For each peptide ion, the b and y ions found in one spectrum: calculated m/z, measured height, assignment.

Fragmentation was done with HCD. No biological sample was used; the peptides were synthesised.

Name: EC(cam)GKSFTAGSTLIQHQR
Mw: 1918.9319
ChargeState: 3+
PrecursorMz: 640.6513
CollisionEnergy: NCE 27
# mz	int	ion
175.119	220	y1
220.622	60	y3^2
284.651	30	y4^2
290.081	160	b2
303.178	240	y2
341.193	110	y5^2
397.735	150	y6^2
440.236	430	y3
448.259	140	y7^2
491.775	90	y8^2
520.286	150	y9^2
555.804	140	y10^2
563.745	100	b11^2
568.295	999	y4
606.328	150	y11^2
620.287	70	b12^2
676.829	60	b13^2
679.862	120	y12^2
681.379	769	y5
723.378	370	y13^2
787.426	70	y14^2
794.463	330	y6
809.388	80	b15^2
815.937	470	y15^2
895.511	160	y7
938.404	30	b9
982.543	120	y8
1039.564	140	y9
1110.601	50	y10
1126.483	60	b11
1239.567	70	b12

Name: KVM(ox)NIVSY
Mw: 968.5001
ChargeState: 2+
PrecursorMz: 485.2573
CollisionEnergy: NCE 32
# mz	int	ion
182.081	999	y1
245.128	30	b4^2
269.113	769	y2
301.670	20	b5^2
375.206	30	b3
394.720	20	b7^2
489.249	230	b4
602.333	420	b5
701.401	190	b6
788.433	60	b7

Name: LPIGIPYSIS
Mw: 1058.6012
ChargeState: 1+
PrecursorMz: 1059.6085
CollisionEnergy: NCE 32
# mz	int	ion
211.144	180	b2
306.166	20	y3
324.228	50	b3
381.250	999	b4
494.334	330	b5
566.282	699	y5
679.366	20	y6
754.450	30	b7
841.482	50	b8

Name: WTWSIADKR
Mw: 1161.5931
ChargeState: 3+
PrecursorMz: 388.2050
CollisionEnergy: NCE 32
# mz	int	ion
175.119	230	y1
209.624	10	y3^2
245.143	60	y4^2
288.134	100	b2
301.685	30	y5^2
303.214	999	y2
345.201	50	y6^2
418.241	150	y3
438.240	20	y7^2
489.278	340	y4
602.362	110	y5
689.394	370	y6

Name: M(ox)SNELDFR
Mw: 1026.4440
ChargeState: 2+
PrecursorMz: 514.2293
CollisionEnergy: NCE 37
# mz	int	ion
175.119	110	y1
235.075	100	b2
322.187	999	y2
349.118	30	b3
437.214	240	y3
478.160	20	b4
550.298	170	y4
679.341	140	y5
793.384	160	y6
880.416	130	y7

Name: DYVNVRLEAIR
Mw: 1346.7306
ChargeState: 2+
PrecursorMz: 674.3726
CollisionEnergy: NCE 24
# mz	int	ion
175.119	120	y1
279.098	40	b2
359.240	110	y3
378.166	20	b3
488.283	10	y4
535.327	10	y9^2
601.367	30	y5
616.859	999	y10^2
747.378	10	b6
989.505	90	b8
1060.542	30	b9
1173.626	90	b10

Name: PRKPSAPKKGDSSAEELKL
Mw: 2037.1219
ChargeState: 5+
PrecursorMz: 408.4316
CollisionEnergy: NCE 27
# mz	int	ion
128.090	26	b3^3
132.102	448	y1
187.144	26	y3^2
240.158	51	b4^2
254.161	64	b2
260.197	704	y2
283.674	51	b5^2
319.193	435	b6^2
367.719	51	b7^2
373.281	423	y3
382.256	64	b3
388.228	77	b11^3
417.239	128	b12^3
446.249	794	b13^3
469.928	999	b14^3
491.603	38	y14^3
502.324	474	y4
512.943	269	b15^3
524.325	51	b10^2
581.838	141	b11^2
625.354	128	b12^2
631.366	192	y5
637.378	269	b6
668.870	115	b13^2
704.389	154	b14^2

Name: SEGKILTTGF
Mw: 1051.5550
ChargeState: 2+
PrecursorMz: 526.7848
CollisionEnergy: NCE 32
# mz	int	ion
166.086	999	y1
217.082	320	b2
223.108	679	y2
274.103	20	b3
324.155	130	y3
402.198	90	b4
425.203	60	y4
515.282	200	b5
538.287	40	y5
628.366	160	b6
729.414	90	b7
830.462	70	b8
836.488	400	y8
887.483	110	b9

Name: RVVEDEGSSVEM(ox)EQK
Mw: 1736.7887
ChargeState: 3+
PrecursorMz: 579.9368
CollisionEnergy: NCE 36
# mz	int	ion
147.113	90	y1
256.177	60	b2
275.171	130	y2
355.245	230	b3
364.682	40	b6^2
390.184	30	y6^2
393.193	20	b7^2
404.214	80	y3
436.709	10	b8^2
484.288	290	b4
551.249	170	y4
599.315	999	b5
680.292	470	y5
728.357	300	b6
779.360	170	y6
785.379	430	b7
866.392	110	y7
872.411	110	b8
953.424	30	y8
959.443	130	b9
1010.446	30	y9
1058.511	20	b10
1187.554	10	b11

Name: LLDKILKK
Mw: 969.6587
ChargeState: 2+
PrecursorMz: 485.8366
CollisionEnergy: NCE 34
# mz	int	ion
147.113	539	y1
227.175	330	b2
275.208	330	y2
315.239	60	y5^2
342.202	130	b3
372.753	180	y6^2
388.292	360	y3
429.295	420	y7^2
470.297	669	b4
501.376	260	y4
583.381	480	b5
629.471	290	y5
696.465	170	b6
744.498	999	y6
824.560	30	b7
857.582	370	y7

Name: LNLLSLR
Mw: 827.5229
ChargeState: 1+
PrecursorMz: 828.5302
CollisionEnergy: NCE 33
# mz	int	ion
175.119	749	y1
228.134	659	b2
288.203	80	y2
341.218	999	b3
454.302	110	b4
488.319	90	y4
541.334	110	b5
601.403	120	y5

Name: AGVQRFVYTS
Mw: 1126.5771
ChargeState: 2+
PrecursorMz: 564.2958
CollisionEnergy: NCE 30
# mz	int	ion
106.050	100	y1
129.066	40	b2
207.098	659	y2
228.134	110	b3
330.185	80	b6^2
370.161	80	y3
379.719	110	b7^2
461.251	60	b8^2
511.775	110	b9^2
512.294	120	b5
659.362	220	b6
758.431	999	b7
900.457	120	y7
921.494	809	b8
1022.542	50	b9

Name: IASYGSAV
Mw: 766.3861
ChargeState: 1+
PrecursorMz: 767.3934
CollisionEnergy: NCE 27
# mz	int	ion
185.128	81	b2
189.123	40	y2
272.160	202	b3
276.155	71	y3
333.177	151	y4
435.224	182	b4
492.245	313	b5
496.240	726	y5
579.277	383	b6
583.272	797	y6
650.314	999	b7
654.309	91	y7

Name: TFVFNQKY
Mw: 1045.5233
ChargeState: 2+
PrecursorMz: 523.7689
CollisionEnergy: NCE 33
# mz	int	ion
182.081	280	y1
249.123	999	b2
310.176	280	y2
348.192	150	b3
399.711	20	y6^2
438.235	80	y3
495.260	20	b4
552.278	240	y4
699.346	629	y5
798.414	759	y6
945.483	60	y7